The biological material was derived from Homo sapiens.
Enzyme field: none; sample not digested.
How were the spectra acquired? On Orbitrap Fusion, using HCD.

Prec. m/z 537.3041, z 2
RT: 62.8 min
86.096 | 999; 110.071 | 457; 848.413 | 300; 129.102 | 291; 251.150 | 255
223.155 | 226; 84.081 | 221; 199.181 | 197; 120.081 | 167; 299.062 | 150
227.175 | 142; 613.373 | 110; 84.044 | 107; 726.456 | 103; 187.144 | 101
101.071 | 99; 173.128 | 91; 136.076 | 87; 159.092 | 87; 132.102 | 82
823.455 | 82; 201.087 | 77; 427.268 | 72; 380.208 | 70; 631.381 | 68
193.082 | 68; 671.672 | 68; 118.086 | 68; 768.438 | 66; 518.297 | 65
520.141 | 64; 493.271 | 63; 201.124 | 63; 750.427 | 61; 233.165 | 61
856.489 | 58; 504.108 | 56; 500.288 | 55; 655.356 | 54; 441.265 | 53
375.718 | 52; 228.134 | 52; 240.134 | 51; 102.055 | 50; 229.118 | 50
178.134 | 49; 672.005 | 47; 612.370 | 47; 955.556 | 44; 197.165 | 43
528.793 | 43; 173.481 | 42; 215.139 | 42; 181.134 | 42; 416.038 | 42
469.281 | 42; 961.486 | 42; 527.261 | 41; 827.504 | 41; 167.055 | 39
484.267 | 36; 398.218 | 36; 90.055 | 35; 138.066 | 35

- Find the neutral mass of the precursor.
  1072.594 Da [(m/z − 1.00728) × 2].

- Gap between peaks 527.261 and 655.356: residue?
  The two peaks differ by 128.095; this matches lysine (K), residue mass 128.095.

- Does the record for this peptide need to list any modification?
  No.

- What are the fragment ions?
  84.044	Imm-E-H2O
84.081	Imm-K-NH3
86.096	Imm-L/I
102.055	Imm-E
110.071	Imm-H
120.081	Imm-F
173.128	int IS-CO
193.082	y2
199.181	int LI-CO
201.124	int IS
223.155	a2
227.175	int LI
251.150	b2
375.718	b6-H2O^2+
380.208	b3-H2O
398.218	b3
441.265	b7^2+
518.297	int LFEK
527.261	b4
528.793	parent-NH3^2+
655.356	b5
750.427	b6-H2O
768.438	b6
823.455	y7

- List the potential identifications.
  {"HLFEKLISS": "high, 99%"}

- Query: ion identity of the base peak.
  You are looking at Imm-L/I at m/z 86.096, which corresponds to the immonium ion of leucine or isoleucine.

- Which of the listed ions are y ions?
  y2 and y7.

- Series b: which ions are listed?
  b2, b3, b4, b5, b6 and b7.

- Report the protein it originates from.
  Fanconi anemia group C protein (FANCC, Q00597), residues 256 to 264.